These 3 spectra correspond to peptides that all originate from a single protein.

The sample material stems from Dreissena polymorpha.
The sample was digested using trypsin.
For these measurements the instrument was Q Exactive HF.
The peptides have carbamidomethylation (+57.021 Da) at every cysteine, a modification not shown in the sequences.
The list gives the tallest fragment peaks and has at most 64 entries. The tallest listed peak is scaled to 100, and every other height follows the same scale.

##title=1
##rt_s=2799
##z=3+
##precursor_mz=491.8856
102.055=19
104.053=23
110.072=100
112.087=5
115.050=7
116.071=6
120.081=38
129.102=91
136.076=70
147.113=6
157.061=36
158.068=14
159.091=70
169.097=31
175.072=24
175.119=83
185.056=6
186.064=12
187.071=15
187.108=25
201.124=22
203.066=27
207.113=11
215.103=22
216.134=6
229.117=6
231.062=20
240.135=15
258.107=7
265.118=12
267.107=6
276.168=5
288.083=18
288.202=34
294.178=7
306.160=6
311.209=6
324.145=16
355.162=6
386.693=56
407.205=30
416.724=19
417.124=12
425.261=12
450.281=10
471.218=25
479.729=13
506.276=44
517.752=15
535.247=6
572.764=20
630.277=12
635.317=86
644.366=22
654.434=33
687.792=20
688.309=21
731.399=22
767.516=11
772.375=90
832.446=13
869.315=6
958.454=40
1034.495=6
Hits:
1) VDDGEWHEVTMR (99%)
Fragment matches:
102.06  immonium E
104.05  immonium M
110.07  immonium H
112.09  immonium R-NH3
159.09  immonium W
175.12  y1
187.07  internal GE
187.11  a2
201.12  internal VT
203.07  internal DD-CO
215.10  b2
229.12  internal EV
231.06  internal DD
267.11  internal HE
288.08  internal DDG
306.16  y2
324.15  internal WH
386.69  y6++
407.21  y3
417.12  internal DDGE
471.22  y7-NH3++
479.73  y7++
506.28  y4
535.25  y8-H2O++
572.76  y9++
630.28  y10++
635.32  y5
687.79  y11++
772.38  y6
958.45  y7

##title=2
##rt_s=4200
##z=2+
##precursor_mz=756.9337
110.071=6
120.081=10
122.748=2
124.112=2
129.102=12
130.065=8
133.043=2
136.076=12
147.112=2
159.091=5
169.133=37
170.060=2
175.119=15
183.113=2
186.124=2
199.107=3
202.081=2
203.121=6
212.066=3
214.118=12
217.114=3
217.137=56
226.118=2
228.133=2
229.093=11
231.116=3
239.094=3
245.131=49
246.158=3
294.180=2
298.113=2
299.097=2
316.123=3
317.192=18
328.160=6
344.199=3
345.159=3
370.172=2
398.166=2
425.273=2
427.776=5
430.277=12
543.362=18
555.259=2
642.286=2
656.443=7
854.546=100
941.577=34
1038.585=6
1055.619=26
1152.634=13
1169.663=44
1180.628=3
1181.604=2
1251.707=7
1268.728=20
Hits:
1) LMVNNSPTILIAAR (99%)
Fragment matches:
175.12  y1
186.12  internal VN-CO
199.11  internal PT
202.08  internal NS
203.12  internal MV-CO
214.12  internal VN
217.14  a2
229.09  internal NN
231.12  internal MV
245.13  b2
246.16  y2
298.11  internal NNS-H2O
316.12  internal NNS
317.19  y3
328.16  internal VNN
344.20  b3
345.16  internal MVN
425.27  internal PTIL
427.78  y8++
430.28  y4
543.36  y5
555.26  b5-NH3
642.29  b6-NH3
656.44  y6
854.55  y8
941.58  y9
1038.59  y10-NH3
1055.62  y10
1152.63  y11-NH3
1169.66  y11
1251.71  y12-NH3
1268.73  y12

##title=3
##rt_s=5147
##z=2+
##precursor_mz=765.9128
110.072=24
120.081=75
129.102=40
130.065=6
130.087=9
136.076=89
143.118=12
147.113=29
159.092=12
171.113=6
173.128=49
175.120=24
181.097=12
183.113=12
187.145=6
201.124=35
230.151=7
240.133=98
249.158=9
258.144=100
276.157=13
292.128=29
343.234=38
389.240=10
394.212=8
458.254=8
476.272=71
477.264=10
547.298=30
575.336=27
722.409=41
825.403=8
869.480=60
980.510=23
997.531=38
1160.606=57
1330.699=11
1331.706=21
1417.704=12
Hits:
1) ISGLYQFFVSIEK (99%)
Fragment matches:
120.08  immonium F
129.10  y1-H2O
130.09  y1-NH3
136.08  immonium Y
143.12  internal GL-CO
147.11  y1
171.11  internal GL
173.13  a2
183.11  b2-H2O
201.12  b2
230.15  a3
240.13  b3-H2O
258.14  b3
276.16  y2
292.13  internal YQ
389.24  y3
394.21  internal FFV
458.25  y4-H2O
476.27  y4
575.34  y5
722.41  y6
869.48  y7
980.51  y8-NH3
997.53  y8
1160.61  y9
1330.70  y11

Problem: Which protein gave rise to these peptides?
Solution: Uncharacterized protein (DPMN_186528, A0A9D4DNF8).

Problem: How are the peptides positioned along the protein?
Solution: VDDGEWHEVTMR (332-343), ISGLYQFFVSIEK (923-935), LMVNNSPTILIAAR (946-959).

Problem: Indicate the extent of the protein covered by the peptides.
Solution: They account for 39 of the protein's 1010 residues (4%).